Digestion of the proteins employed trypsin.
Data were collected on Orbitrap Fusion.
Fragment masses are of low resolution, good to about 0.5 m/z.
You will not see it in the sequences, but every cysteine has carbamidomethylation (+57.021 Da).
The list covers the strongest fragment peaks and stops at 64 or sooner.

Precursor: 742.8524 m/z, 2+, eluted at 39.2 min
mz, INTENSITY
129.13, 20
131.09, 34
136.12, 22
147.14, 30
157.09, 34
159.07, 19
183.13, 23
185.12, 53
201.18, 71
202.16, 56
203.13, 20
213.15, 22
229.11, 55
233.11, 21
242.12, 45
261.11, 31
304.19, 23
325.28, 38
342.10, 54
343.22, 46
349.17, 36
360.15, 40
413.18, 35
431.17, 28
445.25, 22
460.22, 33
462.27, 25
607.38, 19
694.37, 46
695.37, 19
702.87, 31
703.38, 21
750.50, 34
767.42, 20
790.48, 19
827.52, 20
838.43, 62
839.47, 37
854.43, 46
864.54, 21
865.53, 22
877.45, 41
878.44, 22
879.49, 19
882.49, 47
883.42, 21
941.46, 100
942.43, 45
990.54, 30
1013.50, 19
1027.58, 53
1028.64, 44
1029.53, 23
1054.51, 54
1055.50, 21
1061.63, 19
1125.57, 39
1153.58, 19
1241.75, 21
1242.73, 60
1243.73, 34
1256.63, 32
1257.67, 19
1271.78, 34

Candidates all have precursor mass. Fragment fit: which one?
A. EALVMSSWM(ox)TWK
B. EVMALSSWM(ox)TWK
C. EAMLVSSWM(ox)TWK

The answer is B, EVMALSSWM(ox)TWK.

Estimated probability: 0.85
Alternative assignments: EVMALSSWMTW(ox)K (confidence 0.10)
Marked peaks under the best match: 129.13 -> y_1-H2O+; 147.14 -> y_1+; 159.07 -> immonium W; 201.18 -> a_2+; 229.11 -> b_2+; 342.10 -> b_3-H2O+; 360.15 -> b_3+; 413.18 -> b_4-H2O+; 431.17 -> b_4+; 462.27 -> y_7-H2O++; 767.42 -> y_5+; 854.43 -> y_6+; 941.46 -> y_7+; 942.43 -> y_7+ 13C; 1054.51 -> y_8+; 1055.50 -> y_8+ 13C; 1125.57 -> y_9+; 1256.63 -> y_10+; 1257.67 -> y_10+ 13C